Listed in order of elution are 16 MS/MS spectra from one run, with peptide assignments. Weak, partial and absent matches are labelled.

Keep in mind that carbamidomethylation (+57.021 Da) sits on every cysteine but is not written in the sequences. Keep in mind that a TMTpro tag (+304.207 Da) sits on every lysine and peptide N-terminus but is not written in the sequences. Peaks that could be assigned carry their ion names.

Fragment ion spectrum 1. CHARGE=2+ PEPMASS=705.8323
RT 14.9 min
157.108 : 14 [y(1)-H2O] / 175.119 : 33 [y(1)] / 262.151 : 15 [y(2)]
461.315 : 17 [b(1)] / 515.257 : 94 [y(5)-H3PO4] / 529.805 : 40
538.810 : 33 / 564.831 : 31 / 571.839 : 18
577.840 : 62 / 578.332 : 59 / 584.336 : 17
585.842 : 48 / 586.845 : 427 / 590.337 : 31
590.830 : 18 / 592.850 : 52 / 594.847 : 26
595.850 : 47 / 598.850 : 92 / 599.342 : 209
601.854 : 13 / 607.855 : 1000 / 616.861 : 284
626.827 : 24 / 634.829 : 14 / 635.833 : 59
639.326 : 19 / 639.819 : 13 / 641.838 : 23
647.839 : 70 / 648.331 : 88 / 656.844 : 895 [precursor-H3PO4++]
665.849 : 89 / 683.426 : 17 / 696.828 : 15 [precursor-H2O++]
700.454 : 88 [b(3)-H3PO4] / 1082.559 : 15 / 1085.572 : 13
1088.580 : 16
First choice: RRT[+79.9663]PSS[+79.9663]SR
How sure: 45%
Next best: RRT[+79.9663]PS[+79.9663]SSR, 45%
These differ only in where the modification sits.
Protein: Serine/arginine-rich splicing factor 11 (SRSF11, Q05519)
Residues: 258-265

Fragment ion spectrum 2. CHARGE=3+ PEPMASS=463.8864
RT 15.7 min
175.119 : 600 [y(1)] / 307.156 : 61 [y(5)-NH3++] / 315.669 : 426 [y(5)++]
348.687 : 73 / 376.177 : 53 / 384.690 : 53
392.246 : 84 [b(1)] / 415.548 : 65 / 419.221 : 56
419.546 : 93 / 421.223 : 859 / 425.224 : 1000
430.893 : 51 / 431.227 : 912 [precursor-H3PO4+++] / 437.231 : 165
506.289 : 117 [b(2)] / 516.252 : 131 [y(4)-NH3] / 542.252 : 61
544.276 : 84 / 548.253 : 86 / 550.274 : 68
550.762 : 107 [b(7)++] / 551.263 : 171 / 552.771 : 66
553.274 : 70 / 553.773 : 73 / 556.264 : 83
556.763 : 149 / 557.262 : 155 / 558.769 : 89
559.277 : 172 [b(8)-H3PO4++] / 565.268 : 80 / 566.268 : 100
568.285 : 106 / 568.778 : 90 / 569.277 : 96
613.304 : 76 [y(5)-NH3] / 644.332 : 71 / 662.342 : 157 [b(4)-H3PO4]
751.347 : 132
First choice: SNSS[+79.9663]PSRDR
How sure: 50%
Next best: SNS[+79.9663]SPSRDR, 30%
These differ only in where the modification sits.

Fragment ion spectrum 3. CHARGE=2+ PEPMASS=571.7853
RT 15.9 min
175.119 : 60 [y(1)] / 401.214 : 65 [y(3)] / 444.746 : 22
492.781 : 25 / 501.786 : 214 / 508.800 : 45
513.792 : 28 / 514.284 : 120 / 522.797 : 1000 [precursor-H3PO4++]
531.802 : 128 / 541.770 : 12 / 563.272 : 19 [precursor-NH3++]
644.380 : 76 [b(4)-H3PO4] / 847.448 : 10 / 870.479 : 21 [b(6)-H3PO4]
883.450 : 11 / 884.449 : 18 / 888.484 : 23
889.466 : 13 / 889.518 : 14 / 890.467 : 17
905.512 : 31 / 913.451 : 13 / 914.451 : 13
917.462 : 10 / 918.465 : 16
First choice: RGGS[+79.9663]PER
How sure: 25%

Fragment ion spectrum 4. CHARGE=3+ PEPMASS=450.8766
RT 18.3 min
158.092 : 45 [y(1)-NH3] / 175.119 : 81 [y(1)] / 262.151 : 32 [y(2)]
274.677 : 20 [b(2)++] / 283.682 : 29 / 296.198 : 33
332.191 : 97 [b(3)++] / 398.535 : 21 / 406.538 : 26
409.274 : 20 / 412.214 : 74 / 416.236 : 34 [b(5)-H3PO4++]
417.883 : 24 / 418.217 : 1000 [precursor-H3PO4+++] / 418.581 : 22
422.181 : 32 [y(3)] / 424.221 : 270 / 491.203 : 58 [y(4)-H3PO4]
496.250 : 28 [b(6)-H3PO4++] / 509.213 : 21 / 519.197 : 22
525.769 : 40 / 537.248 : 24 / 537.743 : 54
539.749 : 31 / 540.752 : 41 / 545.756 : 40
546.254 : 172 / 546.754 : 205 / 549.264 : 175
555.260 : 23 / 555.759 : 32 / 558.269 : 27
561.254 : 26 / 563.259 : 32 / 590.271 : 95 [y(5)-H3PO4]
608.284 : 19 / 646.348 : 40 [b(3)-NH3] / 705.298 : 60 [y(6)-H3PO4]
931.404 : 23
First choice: SRDVS[+79.9663]CSR
How sure: 99%
Molecular formula: C43[13C]7H89N16[15N]2O21PS
Protein: Myeloid-associated differentiation marker (MYADM, Q96S97)
Residues: 274-281
Residues whose order the peaks leave open: S1-R2, V4-S5

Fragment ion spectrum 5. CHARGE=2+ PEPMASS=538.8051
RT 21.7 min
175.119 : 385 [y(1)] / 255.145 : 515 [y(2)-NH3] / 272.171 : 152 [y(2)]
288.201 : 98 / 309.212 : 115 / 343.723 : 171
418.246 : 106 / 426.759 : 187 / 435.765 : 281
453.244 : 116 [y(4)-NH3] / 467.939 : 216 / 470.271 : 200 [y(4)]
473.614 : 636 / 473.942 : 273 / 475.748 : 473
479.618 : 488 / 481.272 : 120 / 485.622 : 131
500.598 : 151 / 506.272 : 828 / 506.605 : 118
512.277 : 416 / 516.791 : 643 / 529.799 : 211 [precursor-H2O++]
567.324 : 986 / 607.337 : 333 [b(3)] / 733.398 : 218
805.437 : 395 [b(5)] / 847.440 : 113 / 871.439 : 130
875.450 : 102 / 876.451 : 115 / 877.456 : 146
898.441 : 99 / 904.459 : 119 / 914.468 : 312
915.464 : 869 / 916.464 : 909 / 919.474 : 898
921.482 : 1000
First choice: SNTPTPR
How sure: 35%

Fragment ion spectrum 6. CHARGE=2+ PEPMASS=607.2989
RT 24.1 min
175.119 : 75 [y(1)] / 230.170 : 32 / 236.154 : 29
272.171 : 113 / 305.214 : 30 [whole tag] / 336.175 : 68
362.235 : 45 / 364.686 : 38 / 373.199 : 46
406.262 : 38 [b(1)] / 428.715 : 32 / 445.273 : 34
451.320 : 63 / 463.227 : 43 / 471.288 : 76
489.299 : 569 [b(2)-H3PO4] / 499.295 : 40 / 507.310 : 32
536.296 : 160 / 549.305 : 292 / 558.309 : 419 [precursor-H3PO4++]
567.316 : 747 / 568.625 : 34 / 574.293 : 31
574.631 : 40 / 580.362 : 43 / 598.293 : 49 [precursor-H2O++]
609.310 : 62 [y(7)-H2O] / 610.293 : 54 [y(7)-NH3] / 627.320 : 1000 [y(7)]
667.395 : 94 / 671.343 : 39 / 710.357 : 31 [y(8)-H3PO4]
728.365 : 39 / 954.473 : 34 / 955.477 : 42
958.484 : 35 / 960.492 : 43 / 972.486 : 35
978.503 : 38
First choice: TT[+79.9663]PPGGGSR
How sure: 45%

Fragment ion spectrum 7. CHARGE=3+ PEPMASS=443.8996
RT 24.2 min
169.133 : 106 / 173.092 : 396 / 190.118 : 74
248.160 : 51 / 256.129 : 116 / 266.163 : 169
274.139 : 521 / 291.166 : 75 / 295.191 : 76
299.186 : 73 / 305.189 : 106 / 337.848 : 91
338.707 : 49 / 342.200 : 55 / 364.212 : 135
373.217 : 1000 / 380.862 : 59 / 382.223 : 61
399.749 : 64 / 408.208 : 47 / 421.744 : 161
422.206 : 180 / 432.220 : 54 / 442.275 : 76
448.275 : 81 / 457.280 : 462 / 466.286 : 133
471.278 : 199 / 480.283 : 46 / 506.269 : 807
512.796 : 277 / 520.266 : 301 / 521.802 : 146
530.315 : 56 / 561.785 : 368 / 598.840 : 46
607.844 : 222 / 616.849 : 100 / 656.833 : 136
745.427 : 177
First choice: unknown

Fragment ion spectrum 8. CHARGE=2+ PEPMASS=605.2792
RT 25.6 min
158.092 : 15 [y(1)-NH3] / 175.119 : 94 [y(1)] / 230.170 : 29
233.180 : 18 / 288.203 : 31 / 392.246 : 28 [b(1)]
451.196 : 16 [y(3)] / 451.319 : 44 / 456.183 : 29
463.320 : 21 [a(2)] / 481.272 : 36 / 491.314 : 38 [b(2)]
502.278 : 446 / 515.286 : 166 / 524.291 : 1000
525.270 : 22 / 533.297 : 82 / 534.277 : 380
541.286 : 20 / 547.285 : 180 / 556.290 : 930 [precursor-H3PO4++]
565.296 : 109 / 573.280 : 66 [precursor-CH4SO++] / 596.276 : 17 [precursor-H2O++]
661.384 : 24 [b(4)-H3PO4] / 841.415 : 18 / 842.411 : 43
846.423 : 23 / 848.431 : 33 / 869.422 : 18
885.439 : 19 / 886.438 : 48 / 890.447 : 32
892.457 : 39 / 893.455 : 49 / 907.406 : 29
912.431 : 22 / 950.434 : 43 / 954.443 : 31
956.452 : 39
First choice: SVTS[+79.9663]M[+15.9949]ER
How sure: 70%
Next best: SVT[+79.9663]SM[+15.9949]ER, 30%
These differ only in where the modification sits.
Protein: Tyrosine-protein kinase Fer (FER, P16591)
Residues: 408-414

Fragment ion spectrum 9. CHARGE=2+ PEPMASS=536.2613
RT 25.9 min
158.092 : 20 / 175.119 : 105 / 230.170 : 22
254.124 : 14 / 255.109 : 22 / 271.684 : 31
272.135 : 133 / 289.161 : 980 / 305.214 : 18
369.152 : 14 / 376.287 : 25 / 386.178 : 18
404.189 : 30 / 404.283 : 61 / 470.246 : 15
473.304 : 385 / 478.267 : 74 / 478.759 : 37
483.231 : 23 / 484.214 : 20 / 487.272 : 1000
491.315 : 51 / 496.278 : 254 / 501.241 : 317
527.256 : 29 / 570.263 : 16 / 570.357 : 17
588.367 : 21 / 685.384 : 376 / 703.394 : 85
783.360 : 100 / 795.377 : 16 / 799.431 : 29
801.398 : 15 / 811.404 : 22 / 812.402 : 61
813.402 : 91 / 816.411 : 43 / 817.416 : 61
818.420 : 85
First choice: no peptide assigned

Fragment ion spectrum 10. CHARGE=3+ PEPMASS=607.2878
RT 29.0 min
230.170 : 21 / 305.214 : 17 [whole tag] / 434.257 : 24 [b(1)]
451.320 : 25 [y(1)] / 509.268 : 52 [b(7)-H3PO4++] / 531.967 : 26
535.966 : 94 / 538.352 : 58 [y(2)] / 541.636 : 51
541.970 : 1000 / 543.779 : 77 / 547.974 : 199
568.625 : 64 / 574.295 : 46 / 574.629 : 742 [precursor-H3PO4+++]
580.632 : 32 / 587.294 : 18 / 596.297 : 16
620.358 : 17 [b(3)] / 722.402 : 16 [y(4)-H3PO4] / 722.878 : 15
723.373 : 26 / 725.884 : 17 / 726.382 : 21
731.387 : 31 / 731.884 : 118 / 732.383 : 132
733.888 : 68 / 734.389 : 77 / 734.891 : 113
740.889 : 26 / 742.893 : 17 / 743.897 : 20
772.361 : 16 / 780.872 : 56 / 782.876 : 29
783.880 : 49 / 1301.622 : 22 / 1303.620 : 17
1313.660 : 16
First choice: ESVGS[+79.9663]RDS[+79.9663]SK
How sure: 85%
Next best: ES[+79.9663]VGSRDS[+79.9663]SK, 10%
These differ only in where the modification sits.
Molecular formula: C56[13C]14H122N16[15N]4O31P2
Protein: Microtubule-associated protein 1S (MAP1S, Q66K74)
Residues: 474-483
Residues whose order the peaks leave open: S2-V3, G4-S8

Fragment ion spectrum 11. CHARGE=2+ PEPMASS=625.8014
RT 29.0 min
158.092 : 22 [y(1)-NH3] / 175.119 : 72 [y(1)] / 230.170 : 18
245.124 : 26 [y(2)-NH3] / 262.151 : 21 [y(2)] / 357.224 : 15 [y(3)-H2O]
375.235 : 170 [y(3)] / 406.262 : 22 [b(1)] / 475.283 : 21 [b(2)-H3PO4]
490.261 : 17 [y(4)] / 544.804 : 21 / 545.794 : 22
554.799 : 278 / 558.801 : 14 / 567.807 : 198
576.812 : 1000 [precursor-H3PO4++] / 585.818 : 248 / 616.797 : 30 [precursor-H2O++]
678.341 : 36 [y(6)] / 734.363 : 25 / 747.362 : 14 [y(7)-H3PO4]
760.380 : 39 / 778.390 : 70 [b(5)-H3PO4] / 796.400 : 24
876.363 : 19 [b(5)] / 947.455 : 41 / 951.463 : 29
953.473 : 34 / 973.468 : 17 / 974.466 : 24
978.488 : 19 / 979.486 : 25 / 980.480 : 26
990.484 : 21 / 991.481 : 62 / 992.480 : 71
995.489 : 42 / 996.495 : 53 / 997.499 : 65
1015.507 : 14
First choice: TS[+79.9663]TSDLSR
How sure: 95%
Molecular formula: C41[13C]7H85N12[15N]2O22P
Protein: Rho GTPase-activating protein 21 (ARHGAP21, Q5T5U3)
Residues: 1860-1867
Residues whose order the peaks leave open: T3-S4

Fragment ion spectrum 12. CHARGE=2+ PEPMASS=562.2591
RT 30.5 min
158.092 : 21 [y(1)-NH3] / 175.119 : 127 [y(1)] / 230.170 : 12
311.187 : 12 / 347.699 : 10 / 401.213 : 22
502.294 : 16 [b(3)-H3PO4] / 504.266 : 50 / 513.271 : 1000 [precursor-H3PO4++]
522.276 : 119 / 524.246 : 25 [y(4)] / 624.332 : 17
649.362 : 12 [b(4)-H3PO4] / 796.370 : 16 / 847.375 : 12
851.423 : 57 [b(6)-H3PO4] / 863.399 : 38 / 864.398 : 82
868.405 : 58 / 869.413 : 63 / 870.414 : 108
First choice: GAS[+79.9663]FSDR
How sure: 85%
Molecular formula: C38[13C]7H72N11[15N]2O18P
Protein: Storkhead-box protein 1 (STOX1, Q6ZVD7)
Residues: 645-651
Residues whose order the peaks leave open: G1-S3, F4-D6

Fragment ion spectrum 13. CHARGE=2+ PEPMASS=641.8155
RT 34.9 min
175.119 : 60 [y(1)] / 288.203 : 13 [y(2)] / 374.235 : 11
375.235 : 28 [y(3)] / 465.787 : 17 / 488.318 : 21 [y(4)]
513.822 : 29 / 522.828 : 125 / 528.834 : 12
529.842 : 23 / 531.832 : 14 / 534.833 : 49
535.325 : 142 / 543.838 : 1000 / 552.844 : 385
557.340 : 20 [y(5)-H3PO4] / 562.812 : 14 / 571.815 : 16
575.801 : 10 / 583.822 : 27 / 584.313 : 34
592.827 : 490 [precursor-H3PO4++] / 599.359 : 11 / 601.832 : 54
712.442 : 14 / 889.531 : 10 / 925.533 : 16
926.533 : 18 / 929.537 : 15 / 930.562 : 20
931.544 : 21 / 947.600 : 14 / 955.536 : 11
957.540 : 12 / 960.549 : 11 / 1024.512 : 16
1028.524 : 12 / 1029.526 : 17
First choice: S[+79.9663]RS[+79.9663]ISLR
How sure: 90%
Molecular formula: C41[13C]7H90N14[15N]2O20P2
Protein: Serine/arginine-rich splicing factor 7 (SRSF7, Q16629)
Residues: 163-169
Residues whose order the peaks leave open: S1-S3

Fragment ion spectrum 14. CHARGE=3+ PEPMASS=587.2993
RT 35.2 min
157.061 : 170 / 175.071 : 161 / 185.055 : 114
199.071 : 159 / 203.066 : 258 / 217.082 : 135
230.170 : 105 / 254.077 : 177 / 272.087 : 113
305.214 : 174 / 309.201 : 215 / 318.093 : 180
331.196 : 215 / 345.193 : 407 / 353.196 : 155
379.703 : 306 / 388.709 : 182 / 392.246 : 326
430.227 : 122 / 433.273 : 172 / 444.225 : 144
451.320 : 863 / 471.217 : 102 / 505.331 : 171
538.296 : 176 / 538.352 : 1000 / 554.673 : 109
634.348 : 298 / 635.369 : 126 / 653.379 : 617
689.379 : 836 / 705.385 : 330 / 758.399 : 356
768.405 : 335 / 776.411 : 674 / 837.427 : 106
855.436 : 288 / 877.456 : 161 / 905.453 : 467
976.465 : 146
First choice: unknown

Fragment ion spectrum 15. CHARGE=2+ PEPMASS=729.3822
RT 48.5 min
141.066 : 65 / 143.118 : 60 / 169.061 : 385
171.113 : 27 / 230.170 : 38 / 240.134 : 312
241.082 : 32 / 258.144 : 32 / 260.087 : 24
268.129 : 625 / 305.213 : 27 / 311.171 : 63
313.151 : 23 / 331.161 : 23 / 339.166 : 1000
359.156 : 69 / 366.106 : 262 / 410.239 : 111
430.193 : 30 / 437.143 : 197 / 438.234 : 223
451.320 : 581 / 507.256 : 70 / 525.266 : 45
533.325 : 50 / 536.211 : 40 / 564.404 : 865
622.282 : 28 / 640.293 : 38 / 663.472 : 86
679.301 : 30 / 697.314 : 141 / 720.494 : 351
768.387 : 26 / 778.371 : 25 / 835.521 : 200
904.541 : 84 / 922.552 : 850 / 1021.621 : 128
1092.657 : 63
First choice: unidentified

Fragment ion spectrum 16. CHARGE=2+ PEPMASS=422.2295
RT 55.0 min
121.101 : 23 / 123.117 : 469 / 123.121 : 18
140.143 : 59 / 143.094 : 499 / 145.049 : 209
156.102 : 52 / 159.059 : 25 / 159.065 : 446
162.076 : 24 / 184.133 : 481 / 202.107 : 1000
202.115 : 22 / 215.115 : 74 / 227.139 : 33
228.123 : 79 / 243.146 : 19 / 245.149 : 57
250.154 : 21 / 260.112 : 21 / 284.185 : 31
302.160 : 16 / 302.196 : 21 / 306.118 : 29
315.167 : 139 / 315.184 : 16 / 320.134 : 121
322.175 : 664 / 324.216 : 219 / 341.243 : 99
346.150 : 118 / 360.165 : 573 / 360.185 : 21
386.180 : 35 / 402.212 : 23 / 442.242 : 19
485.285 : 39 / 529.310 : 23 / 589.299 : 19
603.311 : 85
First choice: no peptide assigned

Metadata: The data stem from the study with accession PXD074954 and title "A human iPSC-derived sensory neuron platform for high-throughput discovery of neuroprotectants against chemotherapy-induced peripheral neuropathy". Sample source (organism): Homo sapiens. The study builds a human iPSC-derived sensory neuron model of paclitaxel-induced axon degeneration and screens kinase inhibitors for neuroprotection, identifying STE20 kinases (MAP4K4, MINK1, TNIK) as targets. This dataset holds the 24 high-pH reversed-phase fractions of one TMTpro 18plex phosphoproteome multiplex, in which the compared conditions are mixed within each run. Experimental condition: run type: fraction series; extract: Fe-NTA phosphopeptide enrichment; fraction: 19. Protein cleavage by trypsin. The instrument was Orbitrap Ascend, and the fragmentation method was HCD.